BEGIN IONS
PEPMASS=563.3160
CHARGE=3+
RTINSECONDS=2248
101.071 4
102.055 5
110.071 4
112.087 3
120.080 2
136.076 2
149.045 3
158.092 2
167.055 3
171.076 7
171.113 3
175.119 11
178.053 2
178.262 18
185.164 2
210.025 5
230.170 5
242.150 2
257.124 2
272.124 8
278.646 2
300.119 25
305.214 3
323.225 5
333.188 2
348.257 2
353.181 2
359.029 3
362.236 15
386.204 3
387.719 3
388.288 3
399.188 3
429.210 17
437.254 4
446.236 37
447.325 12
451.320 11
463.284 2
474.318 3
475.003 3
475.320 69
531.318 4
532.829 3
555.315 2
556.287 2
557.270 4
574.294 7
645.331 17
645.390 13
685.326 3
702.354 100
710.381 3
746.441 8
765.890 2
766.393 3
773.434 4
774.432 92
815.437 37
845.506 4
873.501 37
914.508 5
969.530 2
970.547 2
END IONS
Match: (+304.21)-GIP(+15.99)GEVLGAQP(+15.99)GTR 75%
Marked peaks: 175.119 y1 | 333.188 y3 | 446.236 y4 | 574.294 y5 | 645.331 y6 | 702.354 y7 | 815.437 y8 | 914.508 y9 | 362.236 b1 | 475.320 b2 | 645.390 b4 | 774.432 b5 | 873.501 b6 | 158.092 y1-NH3 | 429.210 y4-NH3 | 556.287 y5-H2O | 557.270 y5-NH3 | 278.646 y5-H2O 2+ | 685.326 y7-NH3 | 447.325 a2 | 746.441 a5 | 845.506 a6 | 171.076 internal P(+15.99)G | 171.113 internal LG | 242.150 internal LGA | 257.124 internal GAQ | 272.124 internal P(+15.99)GT | 300.119 internal P(+15.99)GE | 399.188 internal P(+15.99)GEV | 101.071 imm Q | 102.055 imm E | 112.087 imm R-NH3 | 305.214 whole tag

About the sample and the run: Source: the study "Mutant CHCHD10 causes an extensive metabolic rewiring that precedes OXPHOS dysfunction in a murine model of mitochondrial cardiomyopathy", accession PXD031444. The sample under study is from Mus musculus. Conditions of this sample: material: heart. Proteins were cut into peptides with trypsin. These are HCD spectra acquired on Orbitrap Fusion Lumos.